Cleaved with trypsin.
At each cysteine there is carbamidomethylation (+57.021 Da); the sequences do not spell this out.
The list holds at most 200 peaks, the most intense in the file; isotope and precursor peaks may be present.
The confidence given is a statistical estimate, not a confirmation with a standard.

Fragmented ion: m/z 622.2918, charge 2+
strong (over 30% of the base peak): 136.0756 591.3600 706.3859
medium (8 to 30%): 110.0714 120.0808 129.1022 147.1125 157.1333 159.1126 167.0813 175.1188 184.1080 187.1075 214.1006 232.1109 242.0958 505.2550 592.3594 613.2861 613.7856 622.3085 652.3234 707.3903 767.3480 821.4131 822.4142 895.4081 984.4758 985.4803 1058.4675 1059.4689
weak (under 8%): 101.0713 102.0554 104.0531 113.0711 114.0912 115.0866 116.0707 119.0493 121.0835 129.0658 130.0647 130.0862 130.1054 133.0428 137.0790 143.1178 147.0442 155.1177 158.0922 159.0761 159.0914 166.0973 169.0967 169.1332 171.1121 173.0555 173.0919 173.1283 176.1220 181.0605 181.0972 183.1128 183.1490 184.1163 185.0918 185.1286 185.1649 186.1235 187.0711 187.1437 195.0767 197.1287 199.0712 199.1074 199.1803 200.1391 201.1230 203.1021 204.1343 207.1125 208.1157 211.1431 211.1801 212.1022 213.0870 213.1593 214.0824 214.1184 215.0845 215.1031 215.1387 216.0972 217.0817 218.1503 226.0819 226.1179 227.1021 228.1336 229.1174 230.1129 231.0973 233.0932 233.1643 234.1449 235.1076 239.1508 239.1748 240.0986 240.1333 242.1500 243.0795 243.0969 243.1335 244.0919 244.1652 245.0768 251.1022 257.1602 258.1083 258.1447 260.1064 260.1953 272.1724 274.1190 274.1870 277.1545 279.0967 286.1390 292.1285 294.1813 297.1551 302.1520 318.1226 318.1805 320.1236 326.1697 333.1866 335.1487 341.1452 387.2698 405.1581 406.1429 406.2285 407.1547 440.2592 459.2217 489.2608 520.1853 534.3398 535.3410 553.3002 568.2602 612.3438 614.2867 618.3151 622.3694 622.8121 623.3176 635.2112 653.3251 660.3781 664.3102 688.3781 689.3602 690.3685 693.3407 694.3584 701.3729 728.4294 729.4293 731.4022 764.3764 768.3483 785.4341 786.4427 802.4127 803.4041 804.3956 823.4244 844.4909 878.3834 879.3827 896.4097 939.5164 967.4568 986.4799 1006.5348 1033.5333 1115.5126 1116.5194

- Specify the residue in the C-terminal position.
  It is arginine (R).

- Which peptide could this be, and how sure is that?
  QMYDN[Deamidated]GFIVR (near certain)

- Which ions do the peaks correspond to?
  101.0713 [a1], 104.0531 [Imm-M], 120.0808 [Imm-F], 121.0835 [Imm-F isotope], 136.0756 [Imm-Y], 137.0790 [Imm-Y isotope], 158.0922 [y1-NH3], 173.0555 [internal-N[Deamidated]G], 175.1188 [y1], 176.1220 [y1 isotope], 185.1649 [internal-IV-CO], 213.1593 [internal-IV], 232.1109 [a2], 242.0958 [b2-H2O], 243.0795 [b2-NH3], 243.0969 [b2-H2O isotope], 251.1022 [internal-YD-CO], 257.1602 [y2-NH3], 260.1064 [b2], 274.1870 [y2], 279.0967 [internal-YD], 318.1805 [internal-GFI], 320.1236 [internal-N[Deamidated]GF], 387.2698 [y3], 405.1581 [b3-H2O], 406.1429 [b3-NH3], 520.1853 [b4-H2O], 534.3398 [y4], 535.3410 [y4 isotope], 591.3600 [y5], 592.3594 [y5 isotope], 613.2861 [parent-H2O^2+], 613.7856 [parent-H2O^2+ isotope], 614.2867 [parent-H2O^2+ 2nd isotope], 635.2112 [b5-H2O], 689.3602 [y6-NH3], 690.3685 [y6-NH3 isotope], 706.3859 [y6], 707.3903 [y6 isotope], 803.4041 [y7-H2O], 821.4131 [y7], 822.4142 [y7 isotope], 823.4244 [y7 2nd isotope], 967.4568 [y8-NH3], 984.4758 [y8], 985.4803 [y8 isotope], 986.4799 [y8 2nd isotope], 1115.5126 [y9], 1116.5194 [y9 isotope]